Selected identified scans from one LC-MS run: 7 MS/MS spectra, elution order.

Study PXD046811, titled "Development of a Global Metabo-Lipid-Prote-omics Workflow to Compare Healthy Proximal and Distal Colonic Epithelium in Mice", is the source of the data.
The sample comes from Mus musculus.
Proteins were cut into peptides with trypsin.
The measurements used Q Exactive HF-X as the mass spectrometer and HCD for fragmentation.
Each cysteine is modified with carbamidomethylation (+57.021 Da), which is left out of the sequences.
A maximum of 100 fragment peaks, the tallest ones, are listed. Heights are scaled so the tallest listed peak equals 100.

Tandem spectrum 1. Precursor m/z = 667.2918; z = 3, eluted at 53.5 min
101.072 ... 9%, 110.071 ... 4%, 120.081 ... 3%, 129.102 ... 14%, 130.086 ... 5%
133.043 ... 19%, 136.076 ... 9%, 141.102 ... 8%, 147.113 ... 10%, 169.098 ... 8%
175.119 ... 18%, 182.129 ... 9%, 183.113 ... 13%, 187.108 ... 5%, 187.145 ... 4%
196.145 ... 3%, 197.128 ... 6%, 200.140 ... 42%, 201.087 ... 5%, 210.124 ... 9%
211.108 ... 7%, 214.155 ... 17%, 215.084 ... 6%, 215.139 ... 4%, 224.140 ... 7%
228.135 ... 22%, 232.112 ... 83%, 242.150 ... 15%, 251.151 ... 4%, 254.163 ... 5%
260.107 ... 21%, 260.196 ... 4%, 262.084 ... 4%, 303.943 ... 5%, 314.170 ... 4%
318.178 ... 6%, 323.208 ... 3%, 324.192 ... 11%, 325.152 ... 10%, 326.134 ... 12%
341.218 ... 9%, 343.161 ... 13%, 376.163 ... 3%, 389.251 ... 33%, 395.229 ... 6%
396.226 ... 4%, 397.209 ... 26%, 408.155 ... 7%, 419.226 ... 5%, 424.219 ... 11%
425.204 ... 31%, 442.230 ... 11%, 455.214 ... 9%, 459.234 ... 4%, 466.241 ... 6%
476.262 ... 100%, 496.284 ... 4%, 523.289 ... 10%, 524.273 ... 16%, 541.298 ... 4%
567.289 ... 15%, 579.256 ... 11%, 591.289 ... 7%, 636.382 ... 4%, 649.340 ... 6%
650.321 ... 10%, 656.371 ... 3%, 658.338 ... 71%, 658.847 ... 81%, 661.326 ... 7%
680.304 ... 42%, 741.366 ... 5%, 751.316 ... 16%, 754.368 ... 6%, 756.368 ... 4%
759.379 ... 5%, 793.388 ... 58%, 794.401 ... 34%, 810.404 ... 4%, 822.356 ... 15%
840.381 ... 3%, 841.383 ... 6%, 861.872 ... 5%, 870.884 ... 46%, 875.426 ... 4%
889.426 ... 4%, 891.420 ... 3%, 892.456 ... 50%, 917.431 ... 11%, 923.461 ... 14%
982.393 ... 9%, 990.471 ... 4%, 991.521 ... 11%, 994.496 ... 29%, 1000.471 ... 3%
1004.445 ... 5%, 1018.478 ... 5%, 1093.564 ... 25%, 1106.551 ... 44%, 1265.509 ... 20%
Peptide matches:
1. CVPRPSGYTCACDPGFR | firm
Ion assignments: 476.262 -> y4; 232.112 -> a2; 870.884 -> y15 2+; 260.107 -> b2; 133.043 -> a1; 175.119 -> y1; 751.316 -> y6; 822.356 -> y7; 917.431 -> b8; 982.393 -> y8; 136.076 -> imm(Y); 591.289 -> y5; 754.368 -> b7; 1018.478 -> b9; 861.872 -> y15-H2O 2+; 459.234 -> y4-NH3; 376.163 -> y6 2+; 1000.471 -> b9-H2O; 120.081 -> imm(F)
Apparently also in the isolation window: QVDVVITCTGNK, 2+, precursor 667.34. Ions: 147.113 -> y1; 228.135 -> b2; 318.178 -> y3; 343.161 -> b3; 419.226 -> y4; 442.230 -> b4; 541.298 -> b5; 579.256 -> y5; 680.304 -> y6; 793.388 -> y7; 892.456 -> y8; 991.521 -> y9; 1106.551 -> y10

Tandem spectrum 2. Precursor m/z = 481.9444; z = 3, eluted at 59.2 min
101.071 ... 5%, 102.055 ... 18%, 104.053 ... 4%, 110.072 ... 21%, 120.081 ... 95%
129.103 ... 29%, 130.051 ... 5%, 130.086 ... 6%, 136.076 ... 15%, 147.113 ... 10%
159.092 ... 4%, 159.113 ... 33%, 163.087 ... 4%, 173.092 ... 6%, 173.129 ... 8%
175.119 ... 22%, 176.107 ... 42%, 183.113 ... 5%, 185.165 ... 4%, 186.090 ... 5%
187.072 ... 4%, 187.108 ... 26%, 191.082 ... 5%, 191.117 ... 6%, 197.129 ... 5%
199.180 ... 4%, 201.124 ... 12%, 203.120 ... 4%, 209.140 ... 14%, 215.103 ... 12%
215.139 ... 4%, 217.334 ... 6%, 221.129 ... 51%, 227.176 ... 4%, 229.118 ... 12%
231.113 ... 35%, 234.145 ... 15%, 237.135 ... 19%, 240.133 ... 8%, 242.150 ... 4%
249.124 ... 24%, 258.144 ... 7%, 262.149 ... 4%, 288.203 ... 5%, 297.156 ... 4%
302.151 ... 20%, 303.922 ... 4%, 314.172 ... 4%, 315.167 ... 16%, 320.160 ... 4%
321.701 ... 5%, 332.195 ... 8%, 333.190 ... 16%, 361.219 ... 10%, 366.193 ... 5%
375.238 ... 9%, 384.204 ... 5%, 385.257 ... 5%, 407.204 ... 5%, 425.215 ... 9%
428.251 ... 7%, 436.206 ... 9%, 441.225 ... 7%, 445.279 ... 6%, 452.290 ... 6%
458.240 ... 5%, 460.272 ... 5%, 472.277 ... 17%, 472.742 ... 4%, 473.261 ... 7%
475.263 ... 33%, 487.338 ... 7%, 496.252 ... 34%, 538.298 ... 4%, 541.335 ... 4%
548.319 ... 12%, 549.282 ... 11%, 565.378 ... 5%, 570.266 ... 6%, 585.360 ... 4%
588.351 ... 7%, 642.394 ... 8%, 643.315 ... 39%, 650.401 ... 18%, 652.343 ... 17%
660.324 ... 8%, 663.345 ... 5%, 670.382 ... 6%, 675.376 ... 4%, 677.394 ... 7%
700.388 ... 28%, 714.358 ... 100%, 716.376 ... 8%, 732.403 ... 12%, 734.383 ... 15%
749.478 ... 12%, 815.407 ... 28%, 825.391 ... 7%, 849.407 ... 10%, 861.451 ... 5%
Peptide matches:
1. EKVLIEGSINSVR | good
Ion assignments: 475.263 -> y4; 175.119 -> y1; 102.055 -> a1; 732.403 -> y7; 361.219 -> y3; 240.133 -> b2-H2O; 258.144 -> b2; 588.351 -> y5; 452.290 -> b4-H2O; 458.240 -> y4-NH3; 565.378 -> b5-H2O; 861.451 -> y8; 675.376 -> y6
Apparently also in the isolation window: HVSTLNIQLSDSK, 3+, precursor 481.26. Ions: 147.113 -> y1; 234.145 -> y2; 237.135 -> b2; 425.215 -> b4; 436.206 -> y4; 538.298 -> b5; 652.343 -> b6

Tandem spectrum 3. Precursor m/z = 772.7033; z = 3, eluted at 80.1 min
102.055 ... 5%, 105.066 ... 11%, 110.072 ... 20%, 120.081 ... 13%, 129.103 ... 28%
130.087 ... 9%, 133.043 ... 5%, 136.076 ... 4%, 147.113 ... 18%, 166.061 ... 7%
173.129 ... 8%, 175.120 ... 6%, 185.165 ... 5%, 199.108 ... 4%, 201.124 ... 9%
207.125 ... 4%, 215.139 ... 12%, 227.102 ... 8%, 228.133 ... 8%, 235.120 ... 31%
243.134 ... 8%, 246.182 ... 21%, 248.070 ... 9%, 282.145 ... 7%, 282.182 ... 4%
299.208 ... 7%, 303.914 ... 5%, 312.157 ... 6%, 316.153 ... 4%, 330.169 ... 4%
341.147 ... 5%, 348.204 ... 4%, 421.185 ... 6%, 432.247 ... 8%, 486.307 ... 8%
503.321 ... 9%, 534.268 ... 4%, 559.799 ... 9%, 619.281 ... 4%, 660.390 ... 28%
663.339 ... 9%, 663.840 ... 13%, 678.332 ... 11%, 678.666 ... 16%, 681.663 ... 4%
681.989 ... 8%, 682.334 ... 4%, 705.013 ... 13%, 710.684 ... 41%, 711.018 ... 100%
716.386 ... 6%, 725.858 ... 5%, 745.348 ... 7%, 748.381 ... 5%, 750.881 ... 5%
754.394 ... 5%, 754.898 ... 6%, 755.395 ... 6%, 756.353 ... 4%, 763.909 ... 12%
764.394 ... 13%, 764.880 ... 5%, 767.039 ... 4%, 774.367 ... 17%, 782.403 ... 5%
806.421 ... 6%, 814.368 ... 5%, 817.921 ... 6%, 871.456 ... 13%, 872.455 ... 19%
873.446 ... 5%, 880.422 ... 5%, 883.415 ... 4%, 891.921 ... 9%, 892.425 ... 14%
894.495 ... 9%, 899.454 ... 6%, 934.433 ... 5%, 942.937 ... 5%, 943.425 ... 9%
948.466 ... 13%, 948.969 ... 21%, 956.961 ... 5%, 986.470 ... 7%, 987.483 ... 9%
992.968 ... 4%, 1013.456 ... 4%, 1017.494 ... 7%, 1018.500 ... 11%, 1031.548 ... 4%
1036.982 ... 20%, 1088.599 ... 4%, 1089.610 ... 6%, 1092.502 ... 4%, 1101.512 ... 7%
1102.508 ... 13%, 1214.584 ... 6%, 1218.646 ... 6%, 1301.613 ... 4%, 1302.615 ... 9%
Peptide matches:
1. ADPHLCDFLESHYLDKEVK | firm
Ion assignments: 711.018 -> y17 3+ 13C; 710.684 -> y17 3+; 129.103 -> y1-H2O; 948.969 -> y15 2+ 13C; 246.182 -> y2; 110.072 -> imm(H); 147.113 -> y1; 678.666 -> y16 3+ 13C; 892.425 -> y14 2+ 13C; 948.466 -> y15 2+; 120.081 -> imm(F); 678.332 -> y16 3+; 894.495 -> y7; 503.321 -> y4; 130.087 -> y1-NH3; 891.921 -> y14 2+; 559.799 -> y9 2+; 755.395 -> y12 2+ 13C2; 421.185 -> b4; 754.898 -> y12 2+ 13C; 102.055 -> imm(E); 133.043 -> imm(C(cam)); 754.394 -> y12 2+; 534.268 -> b5; 136.076 -> imm(Y); 1031.548 -> y8; 883.415 -> y14-NH3 2+

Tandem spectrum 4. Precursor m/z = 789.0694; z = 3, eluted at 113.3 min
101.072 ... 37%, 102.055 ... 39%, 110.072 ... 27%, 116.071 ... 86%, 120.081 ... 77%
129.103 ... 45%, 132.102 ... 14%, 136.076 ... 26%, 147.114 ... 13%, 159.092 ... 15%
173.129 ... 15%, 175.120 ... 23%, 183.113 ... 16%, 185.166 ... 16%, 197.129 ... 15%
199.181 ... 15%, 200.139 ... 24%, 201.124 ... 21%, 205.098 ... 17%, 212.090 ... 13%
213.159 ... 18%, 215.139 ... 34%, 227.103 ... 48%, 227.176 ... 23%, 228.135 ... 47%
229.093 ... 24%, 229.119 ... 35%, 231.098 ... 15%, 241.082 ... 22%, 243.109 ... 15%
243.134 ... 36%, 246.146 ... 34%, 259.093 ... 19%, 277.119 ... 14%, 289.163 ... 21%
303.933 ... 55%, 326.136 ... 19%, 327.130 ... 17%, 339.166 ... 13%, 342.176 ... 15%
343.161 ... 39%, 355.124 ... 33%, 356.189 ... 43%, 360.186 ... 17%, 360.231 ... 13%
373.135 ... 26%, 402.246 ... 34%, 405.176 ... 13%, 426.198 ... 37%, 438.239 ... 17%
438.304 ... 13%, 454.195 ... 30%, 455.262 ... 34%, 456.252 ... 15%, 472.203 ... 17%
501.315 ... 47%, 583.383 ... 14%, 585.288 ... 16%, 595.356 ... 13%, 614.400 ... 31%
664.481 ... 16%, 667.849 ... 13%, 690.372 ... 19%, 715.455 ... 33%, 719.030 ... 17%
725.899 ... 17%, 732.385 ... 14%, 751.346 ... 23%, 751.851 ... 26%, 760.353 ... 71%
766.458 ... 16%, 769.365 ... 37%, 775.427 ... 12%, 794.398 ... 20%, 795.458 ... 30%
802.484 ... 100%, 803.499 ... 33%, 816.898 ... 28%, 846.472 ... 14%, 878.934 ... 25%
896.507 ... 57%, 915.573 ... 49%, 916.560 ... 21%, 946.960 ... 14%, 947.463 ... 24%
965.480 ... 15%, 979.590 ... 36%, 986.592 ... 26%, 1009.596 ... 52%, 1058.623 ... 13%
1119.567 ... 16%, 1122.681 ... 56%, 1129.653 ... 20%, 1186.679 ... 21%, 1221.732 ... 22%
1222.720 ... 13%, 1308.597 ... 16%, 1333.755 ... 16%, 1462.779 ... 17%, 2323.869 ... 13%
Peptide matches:
1. EENVEIHQTLDQTLLELNNL | firm
Ion assignments: 760.353 -> b13-H2O 2+; 228.135 -> y2-H2O; 343.161 -> y3-NH3; 102.055 -> a1; 101.072 -> imm(Q); 426.198 -> b7 2+; 769.365 -> b13 2+; 229.119 -> y2-NH3; 455.262 -> y4-H2O; 246.146 -> y2; 355.124 -> b3-H2O; 454.195 -> b4-H2O; 816.898 -> b14-H2O 2+; 110.072 -> imm(H); 373.135 -> b3; 947.463 -> b16 2+ 13C; 241.082 -> b2-H2O; 259.093 -> b2; 360.186 -> y3; 472.203 -> b4; 1308.597 -> b11; 585.288 -> y5-NH3; 231.098 -> a2; 342.176 -> y3-H2O; 456.252 -> y4-NH3; 132.102 -> y1; 946.960 -> b16 2+
Apparently also in the isolation window: KPLVIIAEDVDGEALSTLVLNR, 3+, precursor 789.12. Ions: 175.120 -> y1; 289.163 -> y2; 402.246 -> y3; 438.304 -> b4; 501.315 -> y4; 614.400 -> y5; 986.592 -> y9

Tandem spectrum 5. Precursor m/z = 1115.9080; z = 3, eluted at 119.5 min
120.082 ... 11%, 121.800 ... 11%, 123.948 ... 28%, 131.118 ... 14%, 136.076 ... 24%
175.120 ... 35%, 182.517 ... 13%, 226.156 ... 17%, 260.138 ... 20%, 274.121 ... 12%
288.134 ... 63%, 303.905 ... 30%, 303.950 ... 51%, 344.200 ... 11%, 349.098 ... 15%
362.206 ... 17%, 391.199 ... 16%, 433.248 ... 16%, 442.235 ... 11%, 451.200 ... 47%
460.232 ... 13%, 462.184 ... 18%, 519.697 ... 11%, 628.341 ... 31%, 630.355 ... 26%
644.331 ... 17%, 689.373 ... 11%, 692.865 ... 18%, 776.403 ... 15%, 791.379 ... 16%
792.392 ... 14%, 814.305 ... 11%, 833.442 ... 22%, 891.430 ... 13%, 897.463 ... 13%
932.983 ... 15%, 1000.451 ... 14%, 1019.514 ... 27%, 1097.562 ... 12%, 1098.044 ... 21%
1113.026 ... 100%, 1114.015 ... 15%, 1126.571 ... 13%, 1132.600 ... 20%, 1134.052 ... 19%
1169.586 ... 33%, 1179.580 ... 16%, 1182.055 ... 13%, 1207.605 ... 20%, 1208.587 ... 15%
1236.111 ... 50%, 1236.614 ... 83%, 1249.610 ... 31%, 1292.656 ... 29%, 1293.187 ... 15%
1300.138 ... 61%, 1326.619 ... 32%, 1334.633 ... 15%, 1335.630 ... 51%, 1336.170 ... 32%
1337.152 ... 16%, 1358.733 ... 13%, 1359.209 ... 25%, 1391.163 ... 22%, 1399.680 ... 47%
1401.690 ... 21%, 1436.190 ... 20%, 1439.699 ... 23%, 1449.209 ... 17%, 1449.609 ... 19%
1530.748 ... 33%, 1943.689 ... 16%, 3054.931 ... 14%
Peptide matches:
1. LFTLAESLGGYESLAELPAIMTHASVPEKDR | good
Ion assignments: 1236.614 -> y23 2+ 13C; 1236.111 -> y23 2+; 175.120 -> y1; 1336.170 -> y25 2+; 1292.656 -> y24 2+; 136.076 -> imm(Y); 1207.605 -> y22 2+; 362.206 -> b3; 644.331 -> y5; 433.248 -> internal FTLA; 391.199 -> internal LGGY; 932.983 -> y17 2+; 776.403 -> y14 2+; 897.463 -> y16 2+; 1097.562 -> y20 2+; 344.200 -> b3-H2O; 120.082 -> imm(F); 442.235 -> y8-H2O 2+

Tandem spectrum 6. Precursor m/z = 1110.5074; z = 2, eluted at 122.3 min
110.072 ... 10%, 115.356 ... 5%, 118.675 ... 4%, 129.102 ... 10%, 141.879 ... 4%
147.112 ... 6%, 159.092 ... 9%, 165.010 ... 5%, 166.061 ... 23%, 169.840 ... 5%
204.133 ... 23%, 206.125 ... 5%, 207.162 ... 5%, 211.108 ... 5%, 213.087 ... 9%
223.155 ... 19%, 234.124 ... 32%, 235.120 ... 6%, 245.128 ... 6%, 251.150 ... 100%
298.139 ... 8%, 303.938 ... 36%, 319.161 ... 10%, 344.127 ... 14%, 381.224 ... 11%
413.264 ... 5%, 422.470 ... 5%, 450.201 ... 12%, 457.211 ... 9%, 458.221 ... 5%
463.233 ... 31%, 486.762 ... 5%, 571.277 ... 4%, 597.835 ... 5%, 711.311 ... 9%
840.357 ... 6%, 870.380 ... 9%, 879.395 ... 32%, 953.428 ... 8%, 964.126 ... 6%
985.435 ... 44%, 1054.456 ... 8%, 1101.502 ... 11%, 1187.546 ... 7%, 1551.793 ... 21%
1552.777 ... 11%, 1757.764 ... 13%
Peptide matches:
1. LHPDPGTWESFLENFMDGK | firm
Ion assignments: 251.150 -> b2; 985.435 -> y17 2+; 879.395 -> y15 2+; 463.233 -> b4; 204.133 -> y2; 223.155 -> a2; 1757.764 -> y15; 450.201 -> y4; 1101.502 -> parent-H2O 2+; 110.072 -> imm(H); 319.161 -> y3; 129.102 -> y1-H2O; 711.311 -> y6; 213.087 -> internal PD; 870.380 -> y15-H2O 2+; 159.092 -> imm(W); 953.428 -> y8; 1187.546 -> y10; 840.357 -> y7; 147.112 -> y1; 235.120 -> internal HP

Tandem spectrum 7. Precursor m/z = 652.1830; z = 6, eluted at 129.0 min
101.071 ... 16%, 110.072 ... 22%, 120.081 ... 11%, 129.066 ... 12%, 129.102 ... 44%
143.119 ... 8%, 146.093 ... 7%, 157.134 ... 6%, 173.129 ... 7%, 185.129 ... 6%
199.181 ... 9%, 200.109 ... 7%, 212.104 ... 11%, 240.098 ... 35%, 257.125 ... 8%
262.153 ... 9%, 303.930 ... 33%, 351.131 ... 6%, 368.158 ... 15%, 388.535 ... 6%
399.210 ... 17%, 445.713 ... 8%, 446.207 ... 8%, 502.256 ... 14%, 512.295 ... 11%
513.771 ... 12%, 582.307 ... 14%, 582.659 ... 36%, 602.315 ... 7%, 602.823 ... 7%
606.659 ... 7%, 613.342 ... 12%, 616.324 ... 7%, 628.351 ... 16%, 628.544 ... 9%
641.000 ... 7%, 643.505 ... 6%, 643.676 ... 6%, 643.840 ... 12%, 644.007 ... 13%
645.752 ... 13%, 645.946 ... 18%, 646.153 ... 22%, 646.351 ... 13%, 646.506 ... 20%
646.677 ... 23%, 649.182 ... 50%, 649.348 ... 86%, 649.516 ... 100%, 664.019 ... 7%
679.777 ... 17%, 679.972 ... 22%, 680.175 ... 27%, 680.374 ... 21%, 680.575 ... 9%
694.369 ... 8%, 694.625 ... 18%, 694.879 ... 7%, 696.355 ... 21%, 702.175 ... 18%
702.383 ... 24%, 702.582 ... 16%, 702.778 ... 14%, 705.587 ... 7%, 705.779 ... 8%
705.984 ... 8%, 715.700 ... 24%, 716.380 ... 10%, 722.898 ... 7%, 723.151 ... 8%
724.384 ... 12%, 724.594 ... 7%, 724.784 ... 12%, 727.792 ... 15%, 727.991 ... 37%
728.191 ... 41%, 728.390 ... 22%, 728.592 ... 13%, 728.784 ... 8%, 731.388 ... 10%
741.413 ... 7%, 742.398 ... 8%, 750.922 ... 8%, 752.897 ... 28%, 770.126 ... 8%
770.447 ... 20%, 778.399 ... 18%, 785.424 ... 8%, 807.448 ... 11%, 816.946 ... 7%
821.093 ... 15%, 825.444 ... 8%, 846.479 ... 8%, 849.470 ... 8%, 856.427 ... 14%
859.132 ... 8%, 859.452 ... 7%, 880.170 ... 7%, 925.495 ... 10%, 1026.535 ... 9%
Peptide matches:
1. QQQEGLSHLISIIKDDLEDIKLVEHGLNETIHSR | firm
Ion assignments: 649.516 -> parent-NH3 6+ 13C; 649.348 -> parent-NH3 6+; 649.182 -> parent-H2O 6+; 582.659 -> y15 3+; 240.098 -> b2-NH3; 752.897 -> y13 2+; 110.072 -> imm(H); 696.355 -> y12 2+; 778.399 -> y20 3+; 399.210 -> y3; 101.071 -> a1; 821.093 -> y21 3+; 368.158 -> b3-NH3; 502.256 -> b9-H2O 2+; 856.427 -> y7; 582.307 -> y10 2+; 613.342 -> y5; 513.771 -> y9 2+; 512.295 -> y4; 925.495 -> y24 3+; 1026.535 -> y9; 262.153 -> y2; 257.125 -> b2; 446.207 -> b8-NH3 2+; 445.713 -> b8-H2O 2+; 200.109 -> y3 2+; 664.019 -> y17 3+; 602.315 -> b11-H2O 2+; 816.946 -> y14 2+; 388.535 -> y10 3+